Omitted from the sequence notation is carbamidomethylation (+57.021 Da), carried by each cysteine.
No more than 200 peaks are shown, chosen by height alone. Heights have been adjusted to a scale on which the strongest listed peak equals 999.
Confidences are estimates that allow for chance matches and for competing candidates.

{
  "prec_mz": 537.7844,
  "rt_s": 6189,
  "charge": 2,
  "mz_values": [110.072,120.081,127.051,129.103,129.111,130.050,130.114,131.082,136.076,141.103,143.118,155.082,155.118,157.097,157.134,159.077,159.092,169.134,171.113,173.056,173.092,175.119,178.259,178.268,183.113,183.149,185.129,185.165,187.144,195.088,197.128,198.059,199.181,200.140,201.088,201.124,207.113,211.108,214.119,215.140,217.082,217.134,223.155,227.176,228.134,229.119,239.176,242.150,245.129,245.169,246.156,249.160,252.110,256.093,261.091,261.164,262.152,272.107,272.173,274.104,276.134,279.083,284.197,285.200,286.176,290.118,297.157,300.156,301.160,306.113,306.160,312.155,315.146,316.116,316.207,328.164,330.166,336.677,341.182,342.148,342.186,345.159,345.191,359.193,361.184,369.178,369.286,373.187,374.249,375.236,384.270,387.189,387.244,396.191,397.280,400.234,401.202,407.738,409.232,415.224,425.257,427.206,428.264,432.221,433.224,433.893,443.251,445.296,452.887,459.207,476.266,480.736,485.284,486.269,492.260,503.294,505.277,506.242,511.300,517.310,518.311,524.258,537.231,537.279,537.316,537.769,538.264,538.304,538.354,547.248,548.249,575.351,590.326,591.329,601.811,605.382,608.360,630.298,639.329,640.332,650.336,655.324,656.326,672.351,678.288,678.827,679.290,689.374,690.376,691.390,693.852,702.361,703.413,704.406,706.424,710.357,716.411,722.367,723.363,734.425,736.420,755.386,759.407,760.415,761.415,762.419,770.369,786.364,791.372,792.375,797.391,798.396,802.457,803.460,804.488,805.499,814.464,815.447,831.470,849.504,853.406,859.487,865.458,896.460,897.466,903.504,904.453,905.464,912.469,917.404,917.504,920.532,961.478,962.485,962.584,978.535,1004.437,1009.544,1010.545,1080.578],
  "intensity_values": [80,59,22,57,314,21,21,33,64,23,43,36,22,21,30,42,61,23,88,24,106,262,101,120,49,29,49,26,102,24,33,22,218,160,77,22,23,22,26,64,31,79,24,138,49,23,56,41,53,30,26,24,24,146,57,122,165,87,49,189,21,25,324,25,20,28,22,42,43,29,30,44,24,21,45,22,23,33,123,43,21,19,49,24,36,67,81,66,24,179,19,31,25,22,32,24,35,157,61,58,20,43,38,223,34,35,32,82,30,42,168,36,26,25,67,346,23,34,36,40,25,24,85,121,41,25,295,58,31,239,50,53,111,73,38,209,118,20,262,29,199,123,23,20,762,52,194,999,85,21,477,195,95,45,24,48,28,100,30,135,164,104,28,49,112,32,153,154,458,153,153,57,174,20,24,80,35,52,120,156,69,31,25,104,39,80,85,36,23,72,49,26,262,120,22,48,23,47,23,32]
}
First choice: LGLIMDAGER, probability 99%
PTMs: none | Formula: C45H79N13O15S | Calculated mass: 1073.5539 Da | Error: +0.3 ppm | Cleavages seen: 8 of 9 | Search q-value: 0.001 | Source protein: Hemerythrin-like domain-containing protein (RHE_PF00513, Q2JYD4) | Measured neutral mass: 1073.554 Da | Residues whose order the peaks leave open: G8-E9
Marked peaks: y1 175.119 | y3 361.184 | y4 432.221 | y5 547.248 | y6 678.288 | y7 791.372 | y7++ 396.191 | y8 904.453 | y9 961.478 | b2 171.113 | b3 284.197 | b4 397.280 | y7-H2O++ 387.189 | a2 143.118 | a4 369.286 | b3 M+1 285.200 | y4 M+1 433.224 | y5 M+1 548.249 | y6 M+1 679.290 | y7 M+1 792.375 | y8 M+1 905.464 | y9 M+1 962.485
Further peaks fit a co-eluting peptide: AEDTLALVSSVDHPR [z=3] - b2 201.088 | y2 272.173 | b3 316.116 | y3 409.232 | y4 524.258 | y6 710.357 | y7 797.391 | y8 896.460 | y9 1009.544 | y10 1080.578

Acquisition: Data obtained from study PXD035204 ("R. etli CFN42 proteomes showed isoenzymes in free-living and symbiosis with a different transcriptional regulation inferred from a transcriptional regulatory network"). Organism of origin: Rhizobium etli CFN 42. Sample details: strain: CFN42; material: free-living cells; setting: free-living culture; time: 6 h growth; medium: minimal medium with ammonium chloride and succinate. Protease used: trypsin. Instrument: LTQ (fragmentation by HCD).